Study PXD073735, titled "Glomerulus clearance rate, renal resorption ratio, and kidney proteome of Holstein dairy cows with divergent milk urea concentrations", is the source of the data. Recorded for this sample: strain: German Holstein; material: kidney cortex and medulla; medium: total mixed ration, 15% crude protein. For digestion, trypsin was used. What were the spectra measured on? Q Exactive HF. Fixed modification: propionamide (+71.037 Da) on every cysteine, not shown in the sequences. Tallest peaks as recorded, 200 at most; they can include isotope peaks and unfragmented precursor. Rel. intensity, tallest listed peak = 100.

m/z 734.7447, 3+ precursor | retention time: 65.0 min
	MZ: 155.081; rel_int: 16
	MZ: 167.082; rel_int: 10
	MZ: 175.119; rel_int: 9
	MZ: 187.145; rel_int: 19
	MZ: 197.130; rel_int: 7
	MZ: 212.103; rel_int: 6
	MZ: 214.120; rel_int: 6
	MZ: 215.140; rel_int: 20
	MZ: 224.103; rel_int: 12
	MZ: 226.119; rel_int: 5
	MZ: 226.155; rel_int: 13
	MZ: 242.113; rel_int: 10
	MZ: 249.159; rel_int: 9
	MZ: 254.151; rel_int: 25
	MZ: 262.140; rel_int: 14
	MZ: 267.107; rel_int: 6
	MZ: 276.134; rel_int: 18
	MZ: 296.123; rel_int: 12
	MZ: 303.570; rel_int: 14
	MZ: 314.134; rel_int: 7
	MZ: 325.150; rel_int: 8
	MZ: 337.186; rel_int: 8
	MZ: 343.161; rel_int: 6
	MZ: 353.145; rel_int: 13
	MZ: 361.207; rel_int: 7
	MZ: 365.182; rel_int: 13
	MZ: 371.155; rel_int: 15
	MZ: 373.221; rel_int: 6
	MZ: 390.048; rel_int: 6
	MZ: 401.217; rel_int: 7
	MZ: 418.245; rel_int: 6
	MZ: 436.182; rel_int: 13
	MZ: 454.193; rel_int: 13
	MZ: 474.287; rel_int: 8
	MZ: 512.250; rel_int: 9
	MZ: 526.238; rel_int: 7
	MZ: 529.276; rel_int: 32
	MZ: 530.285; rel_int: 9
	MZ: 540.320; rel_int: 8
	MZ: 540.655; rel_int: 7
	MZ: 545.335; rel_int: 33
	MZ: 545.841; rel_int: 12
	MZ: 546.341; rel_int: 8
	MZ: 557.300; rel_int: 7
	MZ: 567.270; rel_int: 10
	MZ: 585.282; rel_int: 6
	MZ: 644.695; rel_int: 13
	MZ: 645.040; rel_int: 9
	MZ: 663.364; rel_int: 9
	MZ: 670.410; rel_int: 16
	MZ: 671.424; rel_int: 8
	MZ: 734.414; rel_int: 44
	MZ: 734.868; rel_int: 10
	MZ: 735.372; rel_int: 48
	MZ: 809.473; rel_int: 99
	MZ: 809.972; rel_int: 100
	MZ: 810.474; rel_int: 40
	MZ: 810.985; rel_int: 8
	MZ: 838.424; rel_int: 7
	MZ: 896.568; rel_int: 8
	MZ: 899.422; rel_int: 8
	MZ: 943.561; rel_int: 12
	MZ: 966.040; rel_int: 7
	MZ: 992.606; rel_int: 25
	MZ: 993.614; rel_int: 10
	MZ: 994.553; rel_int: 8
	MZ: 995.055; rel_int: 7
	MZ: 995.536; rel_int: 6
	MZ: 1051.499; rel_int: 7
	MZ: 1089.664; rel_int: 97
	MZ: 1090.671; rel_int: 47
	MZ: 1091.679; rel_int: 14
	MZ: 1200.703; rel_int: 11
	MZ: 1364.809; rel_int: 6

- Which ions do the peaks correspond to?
  int(GP) 155.08
a_2 187.15
b_2-H2O 197.13
b_2 215.14
int(GPS-H2O) 224.10
int(QP) 226.12
int(PK) 226.16
int(GPS) 242.11
b_3-H2O 254.15
y_2 262.14
int(FQ) 276.13
int(PSE-H2O) 296.12
int(PSE) 314.13
int(TGPS) 343.16
y_3 361.21
int(GPSE) 371.16
int(PGVF) 401.22
y_4 474.29
int(PGVFQ) 529.28
y_10++ 545.34
y_10++ 13C 545.84
y_10++ 13C2 546.34
b_6-H2O 567.27
b_6 585.28
y_19+++ 663.36
y_6 670.41
y_15++ 809.47
y_15++ 13C 809.97
y_15++ 13C2 810.47
b_9 838.42
y_18++ 966.04
y_9 992.61
y_9 13C 993.61
y_19++ 994.55
y_19++ 13C 995.06
y_10 1089.66
y_10 13C 1090.67
y_10 13C2 1091.68
y_11-NH3 1200.70
y_12 1364.81

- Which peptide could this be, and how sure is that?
  - ITGPSEPGVFQPPPKPVIVDK (confidence 99%)